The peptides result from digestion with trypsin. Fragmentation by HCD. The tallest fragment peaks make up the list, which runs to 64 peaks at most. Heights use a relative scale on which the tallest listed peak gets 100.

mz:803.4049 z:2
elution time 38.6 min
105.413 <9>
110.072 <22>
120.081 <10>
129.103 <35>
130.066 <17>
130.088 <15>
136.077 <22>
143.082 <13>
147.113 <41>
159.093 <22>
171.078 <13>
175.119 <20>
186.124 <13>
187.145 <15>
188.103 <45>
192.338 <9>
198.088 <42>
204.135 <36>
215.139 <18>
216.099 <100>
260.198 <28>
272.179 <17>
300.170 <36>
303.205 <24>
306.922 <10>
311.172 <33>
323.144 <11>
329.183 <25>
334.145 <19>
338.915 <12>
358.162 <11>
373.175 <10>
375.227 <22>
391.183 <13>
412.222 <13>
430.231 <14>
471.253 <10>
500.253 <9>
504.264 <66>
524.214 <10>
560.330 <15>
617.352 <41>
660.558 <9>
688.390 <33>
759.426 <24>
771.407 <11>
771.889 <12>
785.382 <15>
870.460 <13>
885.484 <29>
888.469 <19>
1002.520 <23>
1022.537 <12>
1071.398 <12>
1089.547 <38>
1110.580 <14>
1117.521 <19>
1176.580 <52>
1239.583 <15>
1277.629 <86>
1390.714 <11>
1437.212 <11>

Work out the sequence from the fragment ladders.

Precursor at m/z 803.4049 and 2+, hence neutral mass 1604.795 Da.

y series, reading in from the C-terminus, initial value water plus a proton (19.018):
y1 147.113: +128.095 = K
y2 260.198: +113.085 = L/I
y3 375.227: +115.029 = D
y4 504.264: +129.037 = E
y5 617.352: +113.088 = L/I
y6 688.390: +71.038 = A
y7 759.426: +71.036 = A
y8 888.469: +129.043 = E
y9 1002.520: +114.051 = N
y10 1089.547: +87.027 = S
y11 1176.580: +87.033 = S
y12 1277.629: +101.049 = T
y13 1390.714: +113.085 = L/I
Intact peptide (MH+) less the final y ion: 215.09 = a gap that could be N + T, or Q + S

From the N-terminus, the b series, with one proton (1.007) as its origin:
b2 216.099: +215.092 = a gap that could be N + T, or Q + S
b3 329.183: +113.084 = L/I
b4 430.231: +101.048 = T

So far the sequence reads [gap 215.092]LTSSNEAALEDLK, with masses in place of the unread parts. I and L are not distinguished.

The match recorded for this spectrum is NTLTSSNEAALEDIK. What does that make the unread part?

215.092 = NT (calculated 215.091)
Peptide mass: 1604.789 Da (calculated).

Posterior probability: 99%
Interpreted peaks: 129.103 [y1-H2O] | 130.088 [y1-NH3] | 143.082 [int(AA)] | 147.113 [y1] | 187.145 [int(TL-CO)] | 188.103 [a2] | 198.088 [b2-H2O] | 215.139 [int(TL)] | 216.099 [b2] | 260.198 [y2] | 311.172 [b3-H2O] | 329.183 [b3] | 358.162 [int(LED)] | 375.227 [y3] | 412.222 [b4-H2O] | 430.231 [b4] | 504.264 [y4] | 617.352 [y5] | 688.390 [y6] | 759.426 [y7] | 870.460 [y8-H2O] | 888.469 [y8] | 1002.520 [y9] | 1089.547 [y10] | 1176.580 [y11] | 1277.629 [y12] | 1390.714 [y13]